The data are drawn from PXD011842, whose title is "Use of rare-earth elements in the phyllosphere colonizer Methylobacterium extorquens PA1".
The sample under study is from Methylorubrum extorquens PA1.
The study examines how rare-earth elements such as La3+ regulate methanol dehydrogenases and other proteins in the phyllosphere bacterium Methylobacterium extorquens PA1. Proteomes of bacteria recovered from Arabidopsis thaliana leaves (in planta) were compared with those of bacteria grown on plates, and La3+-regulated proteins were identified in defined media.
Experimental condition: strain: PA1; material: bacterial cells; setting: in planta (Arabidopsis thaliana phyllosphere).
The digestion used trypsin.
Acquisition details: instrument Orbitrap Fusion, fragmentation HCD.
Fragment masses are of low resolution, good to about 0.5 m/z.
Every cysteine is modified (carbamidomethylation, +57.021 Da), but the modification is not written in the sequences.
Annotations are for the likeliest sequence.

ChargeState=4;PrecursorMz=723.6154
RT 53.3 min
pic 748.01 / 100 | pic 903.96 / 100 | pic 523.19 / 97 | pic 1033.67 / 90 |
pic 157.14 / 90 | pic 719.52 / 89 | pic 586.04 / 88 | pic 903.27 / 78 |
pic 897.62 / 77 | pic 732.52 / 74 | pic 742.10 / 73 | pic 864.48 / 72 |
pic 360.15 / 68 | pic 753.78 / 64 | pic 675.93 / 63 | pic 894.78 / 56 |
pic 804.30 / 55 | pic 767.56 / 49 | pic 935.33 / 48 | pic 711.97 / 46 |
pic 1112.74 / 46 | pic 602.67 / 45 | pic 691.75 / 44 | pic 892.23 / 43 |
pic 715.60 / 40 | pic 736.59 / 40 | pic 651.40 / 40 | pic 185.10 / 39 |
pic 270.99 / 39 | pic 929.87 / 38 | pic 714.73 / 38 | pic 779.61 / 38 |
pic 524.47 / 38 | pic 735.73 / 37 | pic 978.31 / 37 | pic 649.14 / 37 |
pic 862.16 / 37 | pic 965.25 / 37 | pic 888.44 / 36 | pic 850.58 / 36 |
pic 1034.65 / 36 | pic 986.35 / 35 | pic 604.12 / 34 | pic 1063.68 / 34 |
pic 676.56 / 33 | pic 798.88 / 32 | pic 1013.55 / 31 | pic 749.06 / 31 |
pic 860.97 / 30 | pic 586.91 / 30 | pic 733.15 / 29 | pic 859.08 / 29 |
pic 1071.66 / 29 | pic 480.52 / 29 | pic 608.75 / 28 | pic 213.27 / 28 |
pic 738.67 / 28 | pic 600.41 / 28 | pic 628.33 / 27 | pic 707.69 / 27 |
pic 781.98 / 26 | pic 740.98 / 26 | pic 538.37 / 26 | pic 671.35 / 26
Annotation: y(4) (360.15) | y(5) (523.19) | y(6) (651.40) | y(17)++ (929.87) | y(18)++ (986.35) | y(20)++ (1071.66) | y(26)+++ (903.27) | b(2) (185.10) | b(11) (1033.67) | b(12)++ (586.04) | b(15)++ (735.73) | b(20)+++ (675.93) | a(2) or y(1)-H2O (157.14) | y(14)-H2O++ or y(14)-NH3++ (738.67) | b(11) iso1 (1034.65)
Proposed sequence: ALGAARPLGLIHIDAHSDTDDTQYGGAR (90%)
Theoretical neutral mass: 2890.4322 Da
Backbone bonds with an ion: 10 of 27
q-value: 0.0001
Neutral mass: 2890.432 Da